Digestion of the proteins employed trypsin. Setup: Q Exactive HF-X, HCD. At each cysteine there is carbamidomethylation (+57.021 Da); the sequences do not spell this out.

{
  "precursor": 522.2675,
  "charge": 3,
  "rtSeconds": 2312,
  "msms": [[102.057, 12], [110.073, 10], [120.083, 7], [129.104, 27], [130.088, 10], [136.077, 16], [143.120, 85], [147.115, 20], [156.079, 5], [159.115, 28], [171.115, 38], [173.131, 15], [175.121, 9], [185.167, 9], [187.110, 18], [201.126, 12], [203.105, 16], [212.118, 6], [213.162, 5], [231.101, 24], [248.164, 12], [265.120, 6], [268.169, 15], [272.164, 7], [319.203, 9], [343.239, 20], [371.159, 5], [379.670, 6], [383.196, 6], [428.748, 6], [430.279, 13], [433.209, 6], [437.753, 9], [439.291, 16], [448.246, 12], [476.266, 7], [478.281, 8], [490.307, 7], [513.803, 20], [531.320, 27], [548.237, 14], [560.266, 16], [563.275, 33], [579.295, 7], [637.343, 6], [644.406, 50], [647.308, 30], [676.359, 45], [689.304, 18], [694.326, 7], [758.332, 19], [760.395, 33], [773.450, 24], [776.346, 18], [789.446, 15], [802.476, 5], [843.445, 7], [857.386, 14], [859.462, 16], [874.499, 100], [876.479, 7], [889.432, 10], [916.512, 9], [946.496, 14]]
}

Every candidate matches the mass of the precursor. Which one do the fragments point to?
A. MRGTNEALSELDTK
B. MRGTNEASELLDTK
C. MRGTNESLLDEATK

MRGTNESLLDEATK, option C.

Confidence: very high
Annotated peaks:
102.057 → immonium E
129.104 → y1-H2O
130.088 → y1-NH3
147.115 → y1
248.164 → y2
319.203 → y3
379.670 → b7-H2O 2+
448.246 → y4
560.266 → b5
563.275 → y5
676.359 → y6
758.332 → b7-H2O
776.346 → b7
789.446 → y7
876.479 → y8
889.432 → b8
Probable second peptide in the scan: AVTELTSPVK (2+, m/z 522.81): b2 171.115, b3 272.164, y3 343.239, y5 531.320, y6 644.406, y7 773.450, y8 874.499